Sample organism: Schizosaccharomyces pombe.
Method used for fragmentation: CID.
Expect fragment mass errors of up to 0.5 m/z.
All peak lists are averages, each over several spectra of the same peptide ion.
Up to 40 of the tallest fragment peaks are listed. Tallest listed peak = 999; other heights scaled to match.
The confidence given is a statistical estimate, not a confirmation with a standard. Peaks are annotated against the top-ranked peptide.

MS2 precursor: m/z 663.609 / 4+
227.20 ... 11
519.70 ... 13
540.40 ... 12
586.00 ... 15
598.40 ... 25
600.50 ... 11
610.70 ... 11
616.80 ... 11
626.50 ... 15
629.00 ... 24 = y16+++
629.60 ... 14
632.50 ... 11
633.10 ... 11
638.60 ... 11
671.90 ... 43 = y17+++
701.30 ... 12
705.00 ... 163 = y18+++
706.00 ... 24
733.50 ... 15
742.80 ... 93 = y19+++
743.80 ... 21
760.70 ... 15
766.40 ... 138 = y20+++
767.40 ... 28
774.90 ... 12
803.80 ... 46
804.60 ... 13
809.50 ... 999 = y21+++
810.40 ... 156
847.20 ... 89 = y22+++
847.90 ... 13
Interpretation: IIEALVEQAQRVTLSSRAFYNDK - 99%
Protein: Ornithine aminotransferase car2 (car2, Q9P7L5)
Location: 70-92
Protein's organism: Schizosaccharomyces pombe
Order taken from the database: Q8-K23